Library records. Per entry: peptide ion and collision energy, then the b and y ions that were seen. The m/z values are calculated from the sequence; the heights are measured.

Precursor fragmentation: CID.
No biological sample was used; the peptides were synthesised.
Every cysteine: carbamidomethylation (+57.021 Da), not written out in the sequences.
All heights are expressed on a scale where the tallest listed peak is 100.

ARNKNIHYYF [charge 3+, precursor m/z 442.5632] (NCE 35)
166.086/12 = y1
329.150/6 = y2
417.738/18 = b7^2
470.283/2 = b4
492.213/1 = y3
499.270/33 = b8^2
580.802/100 = b9^2

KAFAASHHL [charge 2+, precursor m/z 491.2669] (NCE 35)
200.139/6 = b2
269.161/23 = y2
318.167/2 = y6^2
347.208/4 = b3
357.190/2 = b7^2
391.701/4 = y7^2
406.220/5 = y3
418.245/19 = b4
425.720/100 = b8^2
427.219/29 = y8^2
564.289/15 = y5
576.314/4 = b6
635.326/21 = y6
713.373/44 = b7
782.394/35 = y7
850.432/4 = b8
853.432/47 = y8

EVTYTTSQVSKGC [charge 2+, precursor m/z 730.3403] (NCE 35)
229.118/3 = b2
236.070/33 = y2
330.166/7 = b3
364.165/44 = y3
451.197/100 = y4
484.229/4 = y9^2
493.229/4 = b4
550.265/68 = y5
565.761/12 = y10^2
594.277/14 = b5
612.809/14 = b11^2
616.285/50 = y11^2
641.320/22 = b12^2
665.819/2 = y12^2
678.324/30 = y6
695.325/10 = b6
765.356/65 = y7
782.357/6 = b7
866.404/63 = y8
910.415/23 = b8
967.451/73 = y9
1009.484/66 = b9
1096.516/32 = b10
1130.515/28 = y10
1224.611/82 = b11
1231.562/27 = y11
1281.632/43 = b12